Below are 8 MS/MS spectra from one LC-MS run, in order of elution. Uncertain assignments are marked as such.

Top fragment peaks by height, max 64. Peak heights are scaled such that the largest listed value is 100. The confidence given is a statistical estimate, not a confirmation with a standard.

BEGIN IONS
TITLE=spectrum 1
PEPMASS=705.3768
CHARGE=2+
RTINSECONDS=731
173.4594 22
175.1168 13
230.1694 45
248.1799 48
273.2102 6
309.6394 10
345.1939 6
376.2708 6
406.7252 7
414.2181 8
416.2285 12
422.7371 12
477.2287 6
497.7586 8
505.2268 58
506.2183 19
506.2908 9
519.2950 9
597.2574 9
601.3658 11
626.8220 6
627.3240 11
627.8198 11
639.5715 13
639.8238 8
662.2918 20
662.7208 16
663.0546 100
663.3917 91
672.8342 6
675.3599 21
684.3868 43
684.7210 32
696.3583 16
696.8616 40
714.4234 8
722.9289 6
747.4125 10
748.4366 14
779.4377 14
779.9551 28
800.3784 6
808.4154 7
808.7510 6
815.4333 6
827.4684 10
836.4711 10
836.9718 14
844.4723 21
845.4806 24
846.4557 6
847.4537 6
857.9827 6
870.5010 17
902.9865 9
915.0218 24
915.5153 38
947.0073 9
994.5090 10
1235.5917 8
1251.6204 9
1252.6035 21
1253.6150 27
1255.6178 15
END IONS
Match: [TMT6plex]-ADMDESK[TMT6plex]R, 80%
Ion assignments: 175.1168 -> y_1 | 748.4366 -> y_4 | 994.5090 -> y_6 | 497.7586 -> y_6²⁺ | 416.2285 -> b_2 | 662.2918 -> b_4 | 273.2102 -> a_1 | 696.3583 -> p-H2O²⁺ | 696.8616 -> p-NH3²⁺ | 230.1694 -> cleaved tag

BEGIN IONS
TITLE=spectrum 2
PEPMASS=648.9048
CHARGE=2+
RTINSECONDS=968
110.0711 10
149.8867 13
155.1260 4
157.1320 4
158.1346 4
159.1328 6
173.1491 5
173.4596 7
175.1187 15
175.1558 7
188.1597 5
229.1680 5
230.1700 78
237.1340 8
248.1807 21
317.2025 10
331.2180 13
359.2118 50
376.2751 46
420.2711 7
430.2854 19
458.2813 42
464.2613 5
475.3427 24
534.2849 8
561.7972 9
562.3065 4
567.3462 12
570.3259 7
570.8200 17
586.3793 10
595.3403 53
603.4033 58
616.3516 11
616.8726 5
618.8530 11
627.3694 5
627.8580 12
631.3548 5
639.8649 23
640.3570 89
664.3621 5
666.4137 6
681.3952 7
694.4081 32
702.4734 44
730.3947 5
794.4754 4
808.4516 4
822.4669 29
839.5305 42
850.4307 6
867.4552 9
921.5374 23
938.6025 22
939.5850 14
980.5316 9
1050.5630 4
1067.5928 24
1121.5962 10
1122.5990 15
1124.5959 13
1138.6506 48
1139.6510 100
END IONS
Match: [TMT6plex]-EVHVQVK[TMT6plex], 99%
Ion assignments: 376.2751 -> y_1 | 475.3427 -> y_2 | 603.4033 -> y_3 | 702.4734 -> y_4 | 839.5305 -> y_5 | 420.2711 -> y_5²⁺ | 938.6025 -> y_6 | 359.2118 -> b_1 | 458.2813 -> b_2 | 595.3403 -> b_3 | 694.4081 -> b_4 | 822.4669 -> b_5 | 921.5374 -> b_6 | 586.3793 -> y_3-NH3 | 331.2180 -> a_1 | 430.2854 -> a_2 | 567.3462 -> a_3 | 666.4137 -> a_4 | 794.4754 -> a_5 | 237.1340 -> internal VH | 464.2613 -> internal VHVQ | 110.0711 -> imm(H) | 230.1700 -> cleaved tag

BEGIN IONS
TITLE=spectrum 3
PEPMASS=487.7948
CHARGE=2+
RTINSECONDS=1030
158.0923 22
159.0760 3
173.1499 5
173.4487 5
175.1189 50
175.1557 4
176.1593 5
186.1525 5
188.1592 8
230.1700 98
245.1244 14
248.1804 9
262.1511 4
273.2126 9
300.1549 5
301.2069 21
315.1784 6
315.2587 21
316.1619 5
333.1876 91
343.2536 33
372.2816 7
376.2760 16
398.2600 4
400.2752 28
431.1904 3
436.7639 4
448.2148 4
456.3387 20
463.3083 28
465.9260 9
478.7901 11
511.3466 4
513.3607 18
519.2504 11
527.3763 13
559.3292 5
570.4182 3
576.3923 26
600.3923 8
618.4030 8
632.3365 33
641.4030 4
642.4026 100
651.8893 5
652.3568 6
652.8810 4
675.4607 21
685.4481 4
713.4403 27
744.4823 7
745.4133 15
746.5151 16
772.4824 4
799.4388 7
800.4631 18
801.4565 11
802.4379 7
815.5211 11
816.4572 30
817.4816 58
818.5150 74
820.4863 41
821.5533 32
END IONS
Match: [TMT6plex]-IIADASR, 99%
Ion assignments: 175.1189 -> y_1 | 262.1511 -> y_2 | 333.1876 -> y_3 | 448.2148 -> y_4 | 519.2504 -> y_5 | 632.3365 -> y_6 | 343.2536 -> b_1 | 456.3387 -> b_2 | 527.3763 -> b_3 | 642.4026 -> b_4 | 713.4403 -> b_5 | 158.0923 -> y_1-NH3 | 245.1244 -> y_2-NH3 | 315.1784 -> y_3-H2O | 316.1619 -> y_3-NH3 | 431.1904 -> y_4-NH3 | 315.2587 -> a_1 | 685.4481 -> a_5 | 478.7901 -> p-H2O²⁺ | 159.0760 -> internal AS | 300.1549 -> internal IAD | 230.1700 -> cleaved tag

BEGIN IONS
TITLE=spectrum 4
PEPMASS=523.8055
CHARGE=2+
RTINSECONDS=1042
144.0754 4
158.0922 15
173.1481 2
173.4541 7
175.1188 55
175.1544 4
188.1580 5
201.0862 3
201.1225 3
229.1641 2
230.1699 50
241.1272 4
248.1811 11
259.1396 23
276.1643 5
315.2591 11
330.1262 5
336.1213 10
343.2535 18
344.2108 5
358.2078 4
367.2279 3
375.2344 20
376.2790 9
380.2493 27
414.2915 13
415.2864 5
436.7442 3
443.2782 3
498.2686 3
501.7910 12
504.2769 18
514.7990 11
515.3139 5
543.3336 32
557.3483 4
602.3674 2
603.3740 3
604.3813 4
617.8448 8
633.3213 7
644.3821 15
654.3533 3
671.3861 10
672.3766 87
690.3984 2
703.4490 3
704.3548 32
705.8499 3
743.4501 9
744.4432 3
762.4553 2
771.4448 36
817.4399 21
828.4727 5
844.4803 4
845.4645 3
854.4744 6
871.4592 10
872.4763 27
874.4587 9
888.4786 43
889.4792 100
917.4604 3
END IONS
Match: [TMT6plex]-LAEEVTR, 90%; [TMT6plex]-IAEEVTR, 10%
Ion assignments under the best match: 175.1188 -> y_1 | 276.1643 -> y_2 | 375.2344 -> y_3 | 504.2769 -> y_4 | 633.3213 -> y_5 | 704.3548 -> y_6 | 343.2535 -> b_1 | 414.2915 -> b_2 | 543.3336 -> b_3 | 672.3766 -> b_4 | 771.4448 -> b_5 | 158.0922 -> y_1-NH3 | 259.1396 -> y_2-NH3 | 358.2078 -> y_3-NH3 | 854.4744 -> b_6-H2O | 315.2591 -> a_1 | 644.3821 -> a_4 | 743.4501 -> a_5 | 514.7990 -> p-H2O²⁺ | 201.0862 -> internal AE | 201.1225 -> internal VT | 330.1262 -> internal AEE | 230.1699 -> cleaved tag

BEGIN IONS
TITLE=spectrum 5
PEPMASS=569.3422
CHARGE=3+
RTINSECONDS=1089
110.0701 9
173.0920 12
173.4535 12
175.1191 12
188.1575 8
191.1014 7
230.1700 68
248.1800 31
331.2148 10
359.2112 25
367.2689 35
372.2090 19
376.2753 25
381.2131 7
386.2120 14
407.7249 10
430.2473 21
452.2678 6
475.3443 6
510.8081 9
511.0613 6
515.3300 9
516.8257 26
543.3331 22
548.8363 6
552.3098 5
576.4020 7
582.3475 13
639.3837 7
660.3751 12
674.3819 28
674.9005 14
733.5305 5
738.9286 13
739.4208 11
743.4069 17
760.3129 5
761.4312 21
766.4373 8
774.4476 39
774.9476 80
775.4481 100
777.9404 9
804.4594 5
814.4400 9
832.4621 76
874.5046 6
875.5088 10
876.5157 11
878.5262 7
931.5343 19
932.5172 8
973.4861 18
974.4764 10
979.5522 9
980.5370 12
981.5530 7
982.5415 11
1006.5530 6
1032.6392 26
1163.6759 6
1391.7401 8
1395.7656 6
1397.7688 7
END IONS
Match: [TMT6plex]-EAIMPSDK[TMT6plex]K[TMT6plex], 99%
Ion assignments: 376.2753 -> y_1 | 733.5305 -> y_2 | 367.2689 -> y_2²⁺ | 1032.6392 -> y_5 | 516.8257 -> y_5²⁺ | 1163.6759 -> y_6 | 582.3475 -> y_6²⁺ | 359.2112 -> b_1 | 430.2473 -> b_2 | 543.3331 -> b_3 | 674.3819 -> b_4 | 973.4861 -> b_7 | 331.2148 -> a_1 | 515.3300 -> a_3 | 230.1700 -> cleaved tag

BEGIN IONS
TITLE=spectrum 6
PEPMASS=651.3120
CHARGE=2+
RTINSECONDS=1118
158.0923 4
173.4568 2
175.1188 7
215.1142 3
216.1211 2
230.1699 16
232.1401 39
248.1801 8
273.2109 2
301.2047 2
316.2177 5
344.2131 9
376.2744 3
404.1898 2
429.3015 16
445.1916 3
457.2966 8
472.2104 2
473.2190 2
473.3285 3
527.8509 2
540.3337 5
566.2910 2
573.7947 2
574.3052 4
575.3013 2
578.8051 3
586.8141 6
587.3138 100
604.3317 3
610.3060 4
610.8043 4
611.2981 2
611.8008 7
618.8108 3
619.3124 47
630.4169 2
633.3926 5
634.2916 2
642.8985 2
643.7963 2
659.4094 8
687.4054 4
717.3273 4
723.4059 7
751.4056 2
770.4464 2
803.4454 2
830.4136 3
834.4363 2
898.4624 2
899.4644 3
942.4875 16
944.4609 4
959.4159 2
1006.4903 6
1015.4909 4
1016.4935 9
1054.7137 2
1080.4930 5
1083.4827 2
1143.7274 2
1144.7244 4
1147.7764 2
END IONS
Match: [TMT6plex]-NIM[Oxidation]FM[Oxidation]GDGR, 99%
Ion assignments: 175.1188 -> y_1 | 232.1401 -> y_2 | 404.1898 -> y_4 | 344.2131 -> b_1 | 457.2966 -> b_2 | 604.3317 -> b_3 | 751.4056 -> b_4 | 158.0923 -> y_1-NH3 | 215.1142 -> y_2-NH3 | 634.2916 -> y_6-CH4SO | 540.3337 -> b_3-CH4SO | 687.4054 -> b_4-CH4SO | 834.4363 -> b_5-CH4SO | 1006.4903 -> b_7-CH4SO | 316.2177 -> a_1 | 429.3015 -> a_2 | 723.4059 -> a_4 | 619.3124 -> p-CH4SO²⁺ | 230.1699 -> cleaved tag

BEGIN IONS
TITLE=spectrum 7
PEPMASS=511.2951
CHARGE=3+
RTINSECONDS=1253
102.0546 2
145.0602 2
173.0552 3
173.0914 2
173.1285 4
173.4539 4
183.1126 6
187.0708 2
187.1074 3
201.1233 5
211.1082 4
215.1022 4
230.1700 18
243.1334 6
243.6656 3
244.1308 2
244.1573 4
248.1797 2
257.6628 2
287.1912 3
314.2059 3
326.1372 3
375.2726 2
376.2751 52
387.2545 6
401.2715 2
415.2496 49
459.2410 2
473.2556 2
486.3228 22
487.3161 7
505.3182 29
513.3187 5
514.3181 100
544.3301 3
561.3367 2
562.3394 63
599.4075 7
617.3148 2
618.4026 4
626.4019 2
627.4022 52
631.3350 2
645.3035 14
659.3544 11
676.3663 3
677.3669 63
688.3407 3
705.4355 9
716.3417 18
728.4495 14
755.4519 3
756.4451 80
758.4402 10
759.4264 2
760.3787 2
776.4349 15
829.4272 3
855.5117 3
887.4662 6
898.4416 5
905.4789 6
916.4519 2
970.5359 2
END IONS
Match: [TMT6plex]-GQVLEVDGEK[TMT6plex], 99%
Ion assignments: 376.2751 -> y_1 | 505.3182 -> y_2 | 562.3394 -> y_3 | 677.3669 -> y_4 | 776.4349 -> y_5 | 905.4789 -> y_6 | 287.1912 -> b_1 | 415.2496 -> b_2 | 514.3181 -> b_3 | 627.4022 -> b_4 | 756.4451 -> b_5 | 855.5117 -> b_6 | 970.5359 -> b_7 | 244.1573 -> y_2-H2O²⁺ | 544.3301 -> y_3-H2O | 659.3544 -> y_4-H2O | 887.4662 -> y_6-H2O | 387.2545 -> a_2 | 486.3228 -> a_3 | 599.4075 -> a_4 | 728.4495 -> a_5 | 145.0602 -> internal DG-CO | 173.0552 -> internal DG | 187.0708 -> internal GE | 187.1074 -> internal VD-CO | 215.1022 -> internal VD | 243.1334 -> internal LE | 102.0546 -> imm(E) | 230.1700 -> cleaved tag

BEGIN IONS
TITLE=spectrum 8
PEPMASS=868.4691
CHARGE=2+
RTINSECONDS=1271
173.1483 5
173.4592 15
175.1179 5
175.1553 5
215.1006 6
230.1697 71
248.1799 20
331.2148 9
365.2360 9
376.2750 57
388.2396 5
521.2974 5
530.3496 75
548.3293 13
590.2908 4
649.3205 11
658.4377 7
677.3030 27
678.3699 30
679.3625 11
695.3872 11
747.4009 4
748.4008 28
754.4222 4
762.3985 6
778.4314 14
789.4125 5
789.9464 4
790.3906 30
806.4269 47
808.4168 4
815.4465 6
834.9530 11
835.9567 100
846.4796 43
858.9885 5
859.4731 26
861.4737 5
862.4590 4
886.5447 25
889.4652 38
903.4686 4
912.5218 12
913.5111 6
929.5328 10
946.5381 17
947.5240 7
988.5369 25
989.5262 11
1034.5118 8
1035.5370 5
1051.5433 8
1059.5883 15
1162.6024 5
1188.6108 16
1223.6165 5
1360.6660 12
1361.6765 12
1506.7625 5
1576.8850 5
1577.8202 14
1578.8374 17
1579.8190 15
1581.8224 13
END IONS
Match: [TMT6plex]-TGC[Carbamidomethyl]EIVVAEGDK[TMT6plex], 99%
Ion assignments: 376.2750 -> y_1 | 548.3293 -> y_3 | 748.4008 -> y_5 | 946.5381 -> y_7 | 331.2148 -> b_1 | 388.2396 -> b_2 | 677.3030 -> b_4 | 790.3906 -> b_5 | 889.4652 -> b_6 | 988.5369 -> b_7 | 1059.5883 -> b_8 | 1188.6108 -> b_9 | 1360.6660 -> b_11 | 649.3205 -> a_4 | 762.3985 -> a_5 | 861.4737 -> a_6 | 859.4731 -> p-H2O²⁺ | 230.1697 -> cleaved tag | 1361.6765 -> b_11 isotope

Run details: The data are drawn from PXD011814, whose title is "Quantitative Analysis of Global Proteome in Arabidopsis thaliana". The sample is from Arabidopsis thaliana. Conditions of this sample: material: seedling. Digestion protease: trypsin. These are HCD spectra acquired on Q Exactive.